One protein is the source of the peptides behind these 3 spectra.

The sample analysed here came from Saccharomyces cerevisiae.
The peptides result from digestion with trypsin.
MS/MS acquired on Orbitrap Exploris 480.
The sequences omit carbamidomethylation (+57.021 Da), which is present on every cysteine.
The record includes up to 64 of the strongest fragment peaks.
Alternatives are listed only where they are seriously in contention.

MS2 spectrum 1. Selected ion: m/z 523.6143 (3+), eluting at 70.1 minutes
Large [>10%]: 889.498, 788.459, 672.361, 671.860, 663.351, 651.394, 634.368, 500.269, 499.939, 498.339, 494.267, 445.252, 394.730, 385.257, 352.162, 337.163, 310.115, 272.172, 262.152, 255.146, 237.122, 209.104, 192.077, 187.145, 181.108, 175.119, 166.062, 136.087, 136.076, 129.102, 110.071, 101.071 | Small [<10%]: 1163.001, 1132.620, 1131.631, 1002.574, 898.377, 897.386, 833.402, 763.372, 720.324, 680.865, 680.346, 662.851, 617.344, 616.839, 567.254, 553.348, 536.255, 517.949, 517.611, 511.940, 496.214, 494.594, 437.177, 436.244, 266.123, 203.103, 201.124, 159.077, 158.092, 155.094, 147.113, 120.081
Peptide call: AHQTELTHH[+15.9949]LLPR
Match probability: 0.90
Competing matches: none close
Peaks accounted for:
- y1, 175.119
- y2, 272.172
- y3, 385.257
- y4, 498.339
- y5, 651.394
- y6, 788.459
- y6++, 394.730
- y7, 889.498
- y7++, 445.252
- y8, 1002.574
- y9, 1131.631
- y10++, 616.839
- y11++, 680.865
- y12+++, 499.939
- b2, 209.104
- b3, 337.163
- b5, 567.254
- b6, 680.346
- b9++, 536.255
- y1-NH3, 158.092
- y2-NH3, 255.146
- y5-NH3, 634.368
- y7-H2O++, 436.244
- y11-H2O++, 671.860
- y11-NH3++, 672.361
- b7-H2O, 763.372
- a2, 181.108
- precursor-H2O+++, 517.611
- precursor-NH3+++, 517.949
- HQ internal, 266.123
- HQTE internal, 496.214
- imm Q, 101.071
- imm H, 110.071
- y10++ isotope, 617.344

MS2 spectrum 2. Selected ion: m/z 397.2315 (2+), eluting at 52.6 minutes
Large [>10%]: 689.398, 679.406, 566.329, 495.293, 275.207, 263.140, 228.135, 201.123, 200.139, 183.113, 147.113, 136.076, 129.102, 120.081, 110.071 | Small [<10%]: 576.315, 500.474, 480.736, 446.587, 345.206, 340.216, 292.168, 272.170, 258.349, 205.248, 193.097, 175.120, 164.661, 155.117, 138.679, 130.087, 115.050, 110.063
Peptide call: NLAGYKK
Match probability: 0.99
Competing matches: none close
Peaks accounted for:
- y1, 147.113
- y2, 275.207
- y4, 495.293
- y5, 566.329
- b2, 228.135
- y1-H2O, 129.102
- y1-NH3, 130.087
- a2, 200.139
- YK internal, 292.168
- imm Y, 136.076

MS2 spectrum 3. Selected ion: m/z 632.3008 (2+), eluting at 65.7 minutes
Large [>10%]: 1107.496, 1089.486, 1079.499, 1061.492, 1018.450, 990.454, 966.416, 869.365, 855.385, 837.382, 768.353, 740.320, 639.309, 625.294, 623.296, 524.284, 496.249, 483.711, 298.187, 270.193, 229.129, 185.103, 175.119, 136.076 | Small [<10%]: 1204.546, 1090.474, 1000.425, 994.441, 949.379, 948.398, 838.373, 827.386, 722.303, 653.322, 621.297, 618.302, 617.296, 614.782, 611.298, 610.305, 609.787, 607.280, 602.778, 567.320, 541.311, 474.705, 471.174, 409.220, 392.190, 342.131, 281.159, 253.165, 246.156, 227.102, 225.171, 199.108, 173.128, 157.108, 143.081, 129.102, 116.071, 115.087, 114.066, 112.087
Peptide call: [+27.9949]-RLPEDESYAR
Match probability: 0.90
Competing matches: none close
Peaks accounted for:
- y1, 175.119
- y2, 246.156
- y3, 409.220
- y4, 496.249
- y5, 625.294
- y6, 740.320
- y7, 869.365
- y8, 966.416
- y8++, 483.711
- y9, 1079.499
- b1, 185.103
- b2, 298.187
- b4, 524.284
- b5, 639.309
- b6, 768.353
- b7, 855.385
- b8, 1018.450
- b9, 1089.486
- y2-NH3, 229.129
- y3-NH3, 392.190
- y5-H2O, 607.280
- y6-H2O, 722.303
- y8-H2O, 948.398
- y8-H2O++, 474.705
- y9-H2O, 1061.492
- b2-NH3, 281.159
- b5-H2O, 621.297
- b7-H2O, 837.382
- a1, 157.108
- a2, 270.193
- a7, 827.386
- a8, 990.454
- precursor-H2O++, 623.296
- PE-CO internal, 199.108
- PE internal, 227.102
- PED internal, 342.131
- PEDE internal, 471.174
- imm R-NH3, 112.087
- imm Y, 136.076

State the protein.
Cytochrome b-c1 complex subunit 7, mitochondrial (QCR7, P00128).

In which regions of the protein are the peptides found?
NLAGYKK (34-40), RLPEDESYAR (62-71), AHQTELTHHLLPR (78-90).

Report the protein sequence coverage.
That is 30 of 127 residues, so 24%.